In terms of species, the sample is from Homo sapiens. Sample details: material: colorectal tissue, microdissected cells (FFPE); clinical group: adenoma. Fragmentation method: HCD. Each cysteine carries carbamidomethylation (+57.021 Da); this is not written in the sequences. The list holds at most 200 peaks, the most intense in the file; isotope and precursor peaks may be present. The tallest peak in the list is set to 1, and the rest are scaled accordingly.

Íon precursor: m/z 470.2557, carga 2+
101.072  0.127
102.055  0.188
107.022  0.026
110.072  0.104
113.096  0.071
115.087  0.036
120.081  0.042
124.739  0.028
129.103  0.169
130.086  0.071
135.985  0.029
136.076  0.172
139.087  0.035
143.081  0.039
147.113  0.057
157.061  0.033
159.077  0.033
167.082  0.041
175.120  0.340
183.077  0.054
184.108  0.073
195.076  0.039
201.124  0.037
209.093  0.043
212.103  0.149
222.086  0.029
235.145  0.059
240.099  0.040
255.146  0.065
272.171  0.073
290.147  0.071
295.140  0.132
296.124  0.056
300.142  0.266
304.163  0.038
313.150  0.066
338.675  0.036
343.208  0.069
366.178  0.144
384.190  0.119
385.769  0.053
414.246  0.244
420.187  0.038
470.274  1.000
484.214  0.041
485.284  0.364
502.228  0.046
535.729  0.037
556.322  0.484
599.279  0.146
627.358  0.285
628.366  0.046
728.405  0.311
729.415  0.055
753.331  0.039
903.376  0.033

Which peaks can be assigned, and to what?
556.322: y6
485.284: y5
175.120: y1
728.405: y8
627.358: y7
414.246: y4
212.103: b2
366.178: b4-H2O
295.140: b3-H2O
384.190: b4
184.108: a2
272.171: y2
343.208: y3
313.150: b3
255.146: y2-NH3
628.366: y7 iso1
143.081: internal-AA
115.087: internal-AA-CO

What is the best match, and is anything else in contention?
{"[Carbamyl]-PATAAAAAPR": 0.99}